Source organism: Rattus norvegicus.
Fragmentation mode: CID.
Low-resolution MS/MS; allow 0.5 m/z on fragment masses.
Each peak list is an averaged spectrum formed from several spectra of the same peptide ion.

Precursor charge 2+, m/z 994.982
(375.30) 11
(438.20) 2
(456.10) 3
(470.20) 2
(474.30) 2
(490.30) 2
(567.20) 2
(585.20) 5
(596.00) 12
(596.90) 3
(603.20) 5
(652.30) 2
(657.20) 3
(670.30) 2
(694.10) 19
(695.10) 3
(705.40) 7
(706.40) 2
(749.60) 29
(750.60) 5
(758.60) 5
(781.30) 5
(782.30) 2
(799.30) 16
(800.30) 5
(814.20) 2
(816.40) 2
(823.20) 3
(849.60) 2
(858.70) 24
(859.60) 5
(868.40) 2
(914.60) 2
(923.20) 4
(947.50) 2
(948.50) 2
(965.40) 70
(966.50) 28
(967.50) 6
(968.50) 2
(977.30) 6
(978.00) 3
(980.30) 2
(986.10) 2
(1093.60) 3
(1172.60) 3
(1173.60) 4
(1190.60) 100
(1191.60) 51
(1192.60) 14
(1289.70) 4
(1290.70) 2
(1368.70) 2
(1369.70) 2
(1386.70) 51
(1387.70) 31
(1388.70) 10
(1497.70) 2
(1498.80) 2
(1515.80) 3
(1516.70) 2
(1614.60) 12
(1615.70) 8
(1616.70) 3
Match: SGEAEEPVPKPYSQDLSR (firm, 99%)
Mods: none; Molecular formula: C85H133N23O32; Matched intensity: 84%; Protein match: Protein bassoon (Bsn, O88778); Protein's organism: Rattus norvegicus; Residues the ladder does not order: S1-E3, A4-E5, P9-K10, S13-Q14, L16-R18
Fragment annotation: 375.30: y3, 456.10: b5-H2O, 490.30: y4, 585.20: b6-H2O, 596.00: y10++, 603.20: b6, 694.10: y12++, 705.40: y6, 706.40: y6 isotope, 749.60: y13-H2O++, 758.60: y13++, 781.30: b8-H2O, 799.30: b8, 800.30: b8 isotope, 858.70: y15++, 868.40: y7, 947.50: y8-H2O, 965.40: y8, 966.50: y8 isotope, 986.10: parent-H2O++, 1172.60: y10-H2O, 1173.60: y10-NH3, 1190.60: y10, 1191.60: y10 isotope, 1289.70: y11, 1290.70: y11 isotope, 1368.70: y12-H2O, 1369.70: y12-NH3, 1386.70: y12, 1387.70: y12 isotope, 1497.70: y13-H2O, 1515.80: y13, 1516.70: y13 isotope, 1614.60: b15, 1615.70: b15 isotope